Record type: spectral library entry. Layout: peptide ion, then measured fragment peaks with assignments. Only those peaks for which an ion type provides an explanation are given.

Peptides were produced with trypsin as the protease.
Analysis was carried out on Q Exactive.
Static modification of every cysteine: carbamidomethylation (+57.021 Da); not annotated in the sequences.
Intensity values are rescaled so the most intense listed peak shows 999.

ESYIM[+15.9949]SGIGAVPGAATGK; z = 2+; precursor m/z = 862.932
(104.053,14) M immonium
(129.103,111) y1-H2O
(130.087,82) y1-NH3
(136.076,473) Y immonium
(147.113,97) y1
(155.082,50) int(PG)
(189.088,16) a2
(197.130,20) int(VP)
(199.072,92) b2-H2O
(204.136,47) y2
(217.083,26) b2
(226.119,87) int(PGA)
(235.075,62) int(M[+15.9949]S)
(261.126,28) int(IM[+15.9949])
(292.096,27) int(M[+15.9949]SG)
(297.157,107) int(PGAA)
(305.184,116) y3
(348.157,28) int(IM[+15.9949]S)
(358.210,22) y4-H2O
(362.135,112) b3-H2O
(376.219,78) y4
(380.145,95) b3
(398.204,30) int(PGAAT)
(405.179,19) int(IM[+15.9949]SG)
(455.227,16) int(PGAATG)
(475.222,32) b4-H2O
(583.318,29) y7-H2O
(601.332,999) y7
(622.251,18) b5-H2O
(700.398,70) y8
(828.455,144) y10
(1085.590,39) y13
Posterior probability: 99%

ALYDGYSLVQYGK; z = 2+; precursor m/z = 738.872
(101.071,15) Q immonium
(129.102,92) y1-H2O
(130.086,23) y1-NH3
(136.076,999) Y immonium
(147.113,75) y1
(157.134,335) a2
(173.127,11) int(SL-CO)
(185.129,147) b2
(201.123,51) int(SL)
(204.135,100) y2
(228.135,56) int(VQ)
(233.091,11) int(YS-H2O)
(251.103,56) int(YS)
(279.097,49) int(YD)
(290.115,21) int(GYS-H2O)
(292.129,30) int(QY)
(308.124,17) int(GYS)
(336.120,76) int(YDG)
(341.220,19) int(LVQ)
(349.151,17) int(QYG)
(367.198,191) y3
(477.242,66) y4-H2O
(478.230,134) y4-NH3
(495.255,86) y4
(594.324,63) y5
(707.411,21) y6
(794.437,43) y7
(957.502,21) y8
(1014.519,43) y9
(1129.544,37) y10
Posterior probability: 99%

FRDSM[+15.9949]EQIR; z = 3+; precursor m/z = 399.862
(101.071,55) Q immonium
(102.055,321) E immonium
(112.087,175) R-NH3 immonium
(120.081,692) F immonium
(158.093,259) y1-NH3
(175.119,999) y1
(271.180,225) y2-NH3
(272.136,156) int(RD)
(287.150,225) b2-NH3
(288.203,345) y2
(304.179,40) b2
(416.262,274) y3
(419.204,226) b3
(478.240,316) a4
(488.225,202) b4-H2O
(506.234,454) b4
(512.234,210) b8²⁺
(527.294,321) y4-H2O
(545.302,143) y4
Posterior probability: 99%

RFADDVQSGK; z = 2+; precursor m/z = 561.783
(101.071,97) Q immonium
(112.087,16) R-NH3 immonium
(129.103,387) y1-H2O
(130.087,170) y1-NH3
(147.113,225) y1
(186.124,90) y2-H2O
(187.108,20) y2-NH3
(204.135,233) y2
(291.167,245) y3
(347.224,19) a3
(402.200,64) y4-NH3
(473.216,22) b4-NH3
(490.246,199) b4
(518.297,27) y5
(553.271,24) parent-NH3²⁺
(588.244,137) b5-NH3
(605.270,999) b5
(687.317,32) b6-NH3
(704.337,258) b6
(804.398,119) a7
(832.396,150) b7
(891.440,29) a8
(919.423,22) b8
(976.441,41) b9
Posterior probability: 99%